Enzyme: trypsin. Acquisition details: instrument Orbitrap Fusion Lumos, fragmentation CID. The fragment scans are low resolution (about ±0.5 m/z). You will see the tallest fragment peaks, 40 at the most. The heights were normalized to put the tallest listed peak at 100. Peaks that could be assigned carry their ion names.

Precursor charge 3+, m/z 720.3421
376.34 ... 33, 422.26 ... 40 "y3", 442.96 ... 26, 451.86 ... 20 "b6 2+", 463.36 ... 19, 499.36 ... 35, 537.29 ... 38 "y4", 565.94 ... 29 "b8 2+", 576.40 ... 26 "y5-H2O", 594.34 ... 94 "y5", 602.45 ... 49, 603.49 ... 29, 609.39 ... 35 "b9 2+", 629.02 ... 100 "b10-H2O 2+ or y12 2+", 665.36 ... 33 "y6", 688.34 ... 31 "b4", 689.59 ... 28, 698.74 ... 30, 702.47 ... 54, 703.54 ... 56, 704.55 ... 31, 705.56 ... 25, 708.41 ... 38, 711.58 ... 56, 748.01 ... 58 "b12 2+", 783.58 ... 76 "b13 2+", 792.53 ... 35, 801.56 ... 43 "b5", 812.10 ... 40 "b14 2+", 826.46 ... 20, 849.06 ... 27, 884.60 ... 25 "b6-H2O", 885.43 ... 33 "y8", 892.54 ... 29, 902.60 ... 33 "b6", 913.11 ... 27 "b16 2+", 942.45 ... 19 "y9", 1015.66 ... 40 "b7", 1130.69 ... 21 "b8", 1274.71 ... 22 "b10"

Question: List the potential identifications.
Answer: [TMT6plex]-TLEDLTLDSGYGAGDSC[Carbamidomethyl]R
P(correct): 99%